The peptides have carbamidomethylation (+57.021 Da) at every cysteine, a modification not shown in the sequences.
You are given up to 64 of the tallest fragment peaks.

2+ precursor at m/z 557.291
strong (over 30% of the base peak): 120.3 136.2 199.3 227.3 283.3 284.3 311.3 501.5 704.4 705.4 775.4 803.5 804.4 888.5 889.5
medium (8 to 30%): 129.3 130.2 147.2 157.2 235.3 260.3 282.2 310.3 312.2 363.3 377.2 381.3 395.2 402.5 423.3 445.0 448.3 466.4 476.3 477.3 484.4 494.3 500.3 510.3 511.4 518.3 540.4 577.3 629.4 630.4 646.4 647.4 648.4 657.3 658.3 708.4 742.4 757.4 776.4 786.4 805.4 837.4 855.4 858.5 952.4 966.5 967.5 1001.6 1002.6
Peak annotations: 136.2 [imm. Y]; 147.2 [y1]; 283.3 [a2]; 310.3 [y2]; 311.3 [b2]; 402.5 [y7(2+)]; 423.3 [y3]; 510.3 [y4]; 511.4 [y4+i]; 629.4 [y5-18]; 647.4 [y5]; 704.4 [y6]; 786.4 [b7-18 or y7-17]; 803.5 [y7]; 966.5 [y8]; 967.5 [b8]
Ranked matches:
  FYVGHSIYK - almost certain
Formula: C55H76N12O13
Theoretical neutral mass: 1112.5655 Da
Matched intensity: 35%
Bonds covered: 8 of 8
Observed mass: 1112.567 Da
Residues the ladder does not order: none

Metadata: In terms of species, the sample is from Arabidopsis thaliana. The study asks how CLE45 peptide signalling through the receptor kinase BAM3 regulates its downstream effector MAKR5 in Arabidopsis vascular development. MAKR5-GFP was immunoprecipitated from wild-type or bam3-2 backgrounds after mock or CLE45 treatment in three experiments (roots, seedlings, VISUAL-assay cotyledons). Interactors and MAKR5 phosphorylation were analysed by LC-MS/MS. Experimental condition: treatment: CLE45 peptide; material: roots; dose: 20 nM; time: 3 h treatment; extract: anti-GFP immunoprecipitate, gel lane 15-250 kDa. Digestion: trypsin. MS used: Orbitrap Fusion. Fragment m/z values are accurate only to about 0.5.